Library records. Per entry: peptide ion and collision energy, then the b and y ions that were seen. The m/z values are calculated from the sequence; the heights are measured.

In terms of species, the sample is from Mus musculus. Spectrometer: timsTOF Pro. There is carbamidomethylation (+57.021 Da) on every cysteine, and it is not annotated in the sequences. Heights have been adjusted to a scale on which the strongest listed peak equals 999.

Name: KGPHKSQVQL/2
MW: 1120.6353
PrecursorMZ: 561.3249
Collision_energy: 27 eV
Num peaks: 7
420.235 383 b_4
548.330 779 b_5
574.320 999 y_5
763.421 720 b_7
839.473 534 y_7
862.489 105 b_8
993.548 569 y_9

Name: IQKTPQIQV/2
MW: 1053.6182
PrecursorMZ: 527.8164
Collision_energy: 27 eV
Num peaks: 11
359.229 360 y_3
370.245 769 b_3
471.293 889 b_4
487.287 999 y_4
568.345 829 b_5
584.340 609 y_5
685.388 619 y_6
696.404 589 b_6
809.488 649 b_7
813.483 210 y_7
941.541 290 y_8

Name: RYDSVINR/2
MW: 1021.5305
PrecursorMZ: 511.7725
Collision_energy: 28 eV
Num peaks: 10
320.172 340 b_2
435.199 438 b_3
501.314 561 y_4
522.231 333 b_4
588.346 483 y_5
621.299 457 b_5
703.373 379 y_6
734.383 431 b_6
848.426 536 b_7
866.437 999 y_7